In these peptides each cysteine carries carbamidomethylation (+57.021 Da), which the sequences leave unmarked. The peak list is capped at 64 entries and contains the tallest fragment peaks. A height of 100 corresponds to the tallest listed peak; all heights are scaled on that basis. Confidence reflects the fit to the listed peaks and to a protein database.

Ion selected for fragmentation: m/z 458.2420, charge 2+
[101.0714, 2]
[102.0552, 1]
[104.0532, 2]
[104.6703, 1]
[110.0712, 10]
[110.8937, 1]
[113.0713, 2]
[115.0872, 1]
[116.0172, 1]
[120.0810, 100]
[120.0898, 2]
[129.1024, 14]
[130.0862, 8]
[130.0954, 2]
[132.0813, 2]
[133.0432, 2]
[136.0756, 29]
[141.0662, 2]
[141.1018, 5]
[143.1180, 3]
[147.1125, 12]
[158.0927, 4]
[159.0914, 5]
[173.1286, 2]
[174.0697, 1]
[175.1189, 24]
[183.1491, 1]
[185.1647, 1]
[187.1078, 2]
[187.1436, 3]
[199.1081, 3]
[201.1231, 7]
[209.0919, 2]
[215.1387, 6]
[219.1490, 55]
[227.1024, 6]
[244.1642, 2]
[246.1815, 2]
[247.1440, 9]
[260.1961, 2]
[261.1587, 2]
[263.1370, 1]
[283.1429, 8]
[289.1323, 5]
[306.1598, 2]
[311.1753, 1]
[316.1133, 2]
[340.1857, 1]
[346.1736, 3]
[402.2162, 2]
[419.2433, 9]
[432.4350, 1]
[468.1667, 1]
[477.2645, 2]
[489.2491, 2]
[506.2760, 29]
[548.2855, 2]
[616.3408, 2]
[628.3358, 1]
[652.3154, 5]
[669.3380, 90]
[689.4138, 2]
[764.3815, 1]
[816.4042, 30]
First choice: VFYSLMR
Match probability: 0.99
Close rivals: none
Mods: none
Molecular formula: C43H66N10O10S
Monoisotopic mass: 914.4684 Da
Intensity explained: 75%
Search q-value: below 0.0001
Protein match: Epoxide hydrolase 1 (EPHX1, P07099)
Order not shown by the fragments: none
Ion assignments:
[101.0714, 2] unknown
[102.0552, 1] unknown
[104.0532, 2] Imm-M
[104.6703, 1] unknown
[110.0712, 10] unknown
[110.8937, 1] unknown
[113.0713, 2] unknown
[115.0872, 1] unknown
[116.0172, 1] unknown
[120.0810, 100] Imm-F
[120.0898, 2] unknown
[129.1024, 14] unknown
[130.0862, 8] unknown
[130.0954, 2] unknown
[132.0813, 2] unknown
[133.0432, 2] unknown
[136.0756, 29] Imm-Y
[141.0662, 2] unknown
[141.1018, 5] unknown
[143.1180, 3] unknown
[147.1125, 12] unknown
[158.0927, 4] y1-17
[159.0914, 5] unknown
[173.1286, 2] internal-SL-28
[174.0697, 1] unknown
[175.1189, 24] y1
[183.1491, 1] unknown
[185.1647, 1] unknown
[187.1078, 2] unknown
[187.1436, 3] unknown
[199.1081, 3] unknown
[201.1231, 7] internal-SL
[209.0919, 2] unknown
[215.1387, 6] unknown
[219.1490, 55] a2
[227.1024, 6] unknown
[244.1642, 2] unknown
[246.1815, 2] unknown
[247.1440, 9] b2
[260.1961, 2] unknown
[261.1587, 2] unknown
[263.1370, 1] unknown
[283.1429, 8] unknown
[289.1323, 5] y2-17
[306.1598, 2] y2
[311.1753, 1] unknown
[316.1133, 2] unknown
[340.1857, 1] unknown
[346.1736, 3] unknown
[402.2162, 2] y3-17
[419.2433, 9] y3
[432.4350, 1] unknown
[468.1667, 1] unknown
[477.2645, 2] unknown
[489.2491, 2] y4-17
[506.2760, 29] y4
[548.2855, 2] unknown
[616.3408, 2] unknown
[628.3358, 1] unknown
[652.3154, 5] y5-17
[669.3380, 90] y5
[689.4138, 2] unknown
[764.3815, 1] unknown
[816.4042, 30] y6

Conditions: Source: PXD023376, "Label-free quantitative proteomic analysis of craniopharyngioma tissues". Source organism: Homo sapiens. Sample details: material: tumor tissue; clinical group: adamantinomatous craniopharyngioma. Digestion protease: trypsin. Mass spectrometer: Q Exactive Plus. Fragmentation method: HCD.